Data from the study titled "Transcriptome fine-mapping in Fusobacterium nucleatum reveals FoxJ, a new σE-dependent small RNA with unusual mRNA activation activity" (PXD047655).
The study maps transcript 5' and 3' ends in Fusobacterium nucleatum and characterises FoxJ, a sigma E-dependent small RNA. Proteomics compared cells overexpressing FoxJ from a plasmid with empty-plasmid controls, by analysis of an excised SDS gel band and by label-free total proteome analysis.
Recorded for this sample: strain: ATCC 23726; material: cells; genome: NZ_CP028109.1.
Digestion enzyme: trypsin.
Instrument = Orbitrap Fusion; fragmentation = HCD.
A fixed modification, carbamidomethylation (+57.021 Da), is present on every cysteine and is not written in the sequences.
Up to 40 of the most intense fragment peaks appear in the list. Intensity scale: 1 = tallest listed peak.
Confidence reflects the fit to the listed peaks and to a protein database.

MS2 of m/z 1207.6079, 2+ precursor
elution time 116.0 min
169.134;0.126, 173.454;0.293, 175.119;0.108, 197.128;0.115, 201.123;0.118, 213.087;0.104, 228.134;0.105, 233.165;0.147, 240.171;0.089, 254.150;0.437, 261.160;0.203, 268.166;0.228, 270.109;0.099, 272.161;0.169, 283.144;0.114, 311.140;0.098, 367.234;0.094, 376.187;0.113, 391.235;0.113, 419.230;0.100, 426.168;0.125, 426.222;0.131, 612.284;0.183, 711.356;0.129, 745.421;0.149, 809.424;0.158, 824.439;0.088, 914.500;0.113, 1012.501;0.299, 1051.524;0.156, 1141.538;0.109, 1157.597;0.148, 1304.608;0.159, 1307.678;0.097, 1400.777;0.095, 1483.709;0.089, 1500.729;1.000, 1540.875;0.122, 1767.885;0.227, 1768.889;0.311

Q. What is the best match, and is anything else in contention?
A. GTLFLDPGIPVYEGMIVGEHNR
Match probability: 99%

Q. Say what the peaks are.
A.
- int. PV-CO, 169.13
- y1+, 175.12
- int. PV, 197.13
- int. DP, 213.09
- int. LF-CO, 233.17
- b3-H2O+, 254.15
- int. LF, 261.16
- int. PGI, 268.17
- int. DPG, 270.11
- b3+, 272.16
- int. GIPV, 367.23
- int. FLD, 376.19
- a4+, 391.24
- b4+, 419.23
- y3+, 426.22
- y5+, 612.28
- y6+, 711.36
- y7+, 824.44
- b9+, 914.50
- y9+, 1012.50
- y10+, 1141.54
- y11+, 1304.61
- y13-NH3+, 1483.71
- y13+, 1500.73
- y16+, 1767.89
- y16+ isotope, 1768.89

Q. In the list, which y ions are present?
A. y1, y3, y5, y6, y7, y9, y10, y11, y13 and y16.

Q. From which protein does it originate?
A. Large ribosomal subunit assembly factor BipA (typA, D5RAP1), residues 507 to 528.